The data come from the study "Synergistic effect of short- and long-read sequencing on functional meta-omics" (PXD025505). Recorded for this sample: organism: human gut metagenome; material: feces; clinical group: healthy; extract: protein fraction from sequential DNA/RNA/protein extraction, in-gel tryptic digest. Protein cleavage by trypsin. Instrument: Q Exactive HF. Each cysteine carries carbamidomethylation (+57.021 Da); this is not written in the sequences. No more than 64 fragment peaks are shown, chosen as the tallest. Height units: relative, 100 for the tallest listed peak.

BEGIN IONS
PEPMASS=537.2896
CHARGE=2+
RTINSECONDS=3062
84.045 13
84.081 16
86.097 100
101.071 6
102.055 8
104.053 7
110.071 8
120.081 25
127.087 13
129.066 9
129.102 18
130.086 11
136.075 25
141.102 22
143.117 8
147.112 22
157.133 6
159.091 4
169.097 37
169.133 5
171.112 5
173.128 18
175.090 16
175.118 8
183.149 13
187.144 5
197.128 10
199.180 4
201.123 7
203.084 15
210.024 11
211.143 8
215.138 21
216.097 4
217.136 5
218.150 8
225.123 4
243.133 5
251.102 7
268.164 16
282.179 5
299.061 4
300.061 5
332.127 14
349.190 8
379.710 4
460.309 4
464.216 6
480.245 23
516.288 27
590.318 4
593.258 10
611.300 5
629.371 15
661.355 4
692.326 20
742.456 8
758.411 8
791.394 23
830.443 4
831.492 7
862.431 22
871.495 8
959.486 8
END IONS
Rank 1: IPAVVEDMAK selected as M+1 90%
Modifications: none
Calculated mass: 1071.5634 Da
Explained intensity: 47%
Neutral mass: 1072.565 Da (M+1 peak)
Order not fixed by the main ion series: none
Ion assignments: 86.097 immonium L/I, 480.245 y9^2, 791.394 y7, 147.112 y1, 862.431 y8, 692.326 y6, 129.102 y1-H2O, 84.081 immonium K-NH3, 268.164 internal PAV, 183.149 a2, 84.045 immonium E-H2O, 130.086 y1-NH3, 593.258 y5, 102.055 immonium E, 959.486 y9, 349.190 y3, 218.150 y2, 211.143 b2, 104.053 immonium M, 201.123 y2-NH3, 464.216 y4, 282.179 b3, 611.300 internal PAVVED
Probably co-isolated: AMELIGGNLR (2+), giving 175.118 y1, 203.084 b2, 332.127 b3, 516.288 y5, 629.371 y6, 742.456 y7, 871.495 y8